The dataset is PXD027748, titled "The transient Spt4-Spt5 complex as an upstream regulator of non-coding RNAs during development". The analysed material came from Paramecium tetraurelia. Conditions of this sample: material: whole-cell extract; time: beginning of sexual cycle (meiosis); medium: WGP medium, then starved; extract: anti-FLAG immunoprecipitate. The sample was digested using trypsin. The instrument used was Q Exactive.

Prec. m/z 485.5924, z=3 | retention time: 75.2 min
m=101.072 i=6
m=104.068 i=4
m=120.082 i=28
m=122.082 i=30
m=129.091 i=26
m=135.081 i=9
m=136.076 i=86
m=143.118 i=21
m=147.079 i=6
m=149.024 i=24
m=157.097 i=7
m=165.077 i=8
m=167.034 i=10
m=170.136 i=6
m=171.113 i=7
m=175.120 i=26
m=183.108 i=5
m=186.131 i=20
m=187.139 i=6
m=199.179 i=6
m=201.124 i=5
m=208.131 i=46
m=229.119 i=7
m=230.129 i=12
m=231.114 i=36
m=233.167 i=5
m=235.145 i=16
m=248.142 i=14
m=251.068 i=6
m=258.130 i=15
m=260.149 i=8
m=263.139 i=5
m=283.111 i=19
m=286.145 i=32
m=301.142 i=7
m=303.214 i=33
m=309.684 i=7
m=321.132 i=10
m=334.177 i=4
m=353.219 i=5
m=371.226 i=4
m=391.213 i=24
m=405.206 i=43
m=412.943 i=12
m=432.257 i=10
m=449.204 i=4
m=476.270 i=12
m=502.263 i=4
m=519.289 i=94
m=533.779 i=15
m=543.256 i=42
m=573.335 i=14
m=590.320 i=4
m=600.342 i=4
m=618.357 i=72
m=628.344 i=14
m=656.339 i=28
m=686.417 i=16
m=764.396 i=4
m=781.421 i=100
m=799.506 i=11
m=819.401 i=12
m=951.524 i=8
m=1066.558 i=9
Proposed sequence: QFLDGIYVSEKR
Match probability: 0.99
Modifications: none | Precursor mass error: -0.8 ppm | Share of listed intensity explained: 60% | Order taken from the database: Q1-F2, G5-I6
Interpreted peaks:
m/z 175.120: y1
m/z 303.214: y2
m/z 432.257: y3
m/z 519.289: y4
m/z 260.149: y4++
m/z 618.357: y5
m/z 309.684: y5++
m/z 781.421: y6
m/z 391.213: y6++
m/z 951.524: y8
m/z 476.270: y8++
m/z 1066.558: y9
m/z 533.779: y9++
m/z 590.320: y10++
m/z 502.263: y4-NH3
m/z 600.342: y5-H2O
m/z 764.396: y6-NH3
m/z 543.256: b5-H2O
m/z 656.339: b6-H2O
m/z 819.401: b7-H2O
m/z 101.072: a1
m/z 248.142: a2
m/z 143.118: internal-GI-CO
m/z 171.113: internal-GI
m/z 201.124: internal-LD-CO
m/z 229.119: internal-LD
m/z 235.145: internal-YV-CO
m/z 263.139: internal-YV
m/z 334.177: internal-GIY
m/z 449.204: internal-DGIY
m/z 120.082: imm F
m/z 136.076: imm Y